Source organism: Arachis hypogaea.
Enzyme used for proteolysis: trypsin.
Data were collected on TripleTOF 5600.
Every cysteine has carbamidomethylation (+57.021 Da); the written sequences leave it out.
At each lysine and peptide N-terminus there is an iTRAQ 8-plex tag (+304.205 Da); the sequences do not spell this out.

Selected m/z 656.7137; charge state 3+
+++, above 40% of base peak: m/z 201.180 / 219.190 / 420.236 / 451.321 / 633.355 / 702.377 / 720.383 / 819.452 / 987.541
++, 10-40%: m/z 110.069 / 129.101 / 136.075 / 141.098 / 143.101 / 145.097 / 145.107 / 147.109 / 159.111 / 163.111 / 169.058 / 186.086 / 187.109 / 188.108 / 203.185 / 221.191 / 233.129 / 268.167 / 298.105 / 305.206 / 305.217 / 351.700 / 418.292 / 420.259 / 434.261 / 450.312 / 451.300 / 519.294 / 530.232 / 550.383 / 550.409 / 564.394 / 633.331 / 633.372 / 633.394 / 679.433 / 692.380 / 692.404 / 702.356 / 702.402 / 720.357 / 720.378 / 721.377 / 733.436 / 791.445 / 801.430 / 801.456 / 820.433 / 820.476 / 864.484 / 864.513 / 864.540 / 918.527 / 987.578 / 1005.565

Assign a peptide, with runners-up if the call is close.
DVNSVVSVGQEVK
Reliability: 0.99

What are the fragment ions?
  451.321 y1
  550.383 y2
  679.433 y3
  864.513 y5
  420.236 b1
  633.355 b3
  720.383 b4
  819.452 b5
  918.527 b6
  1005.565 b7
  702.377 b4-H2O
  801.430 b5-H2O
  987.541 b7-H2O
  305.217 cleaved tag

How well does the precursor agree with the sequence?
+2.2 ppm, based on a calculated m/z of 656.7122.

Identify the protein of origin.
Elongation factor Ts, mitochondrial (EFTS, A0A444YZQ9), residues 184 to 196.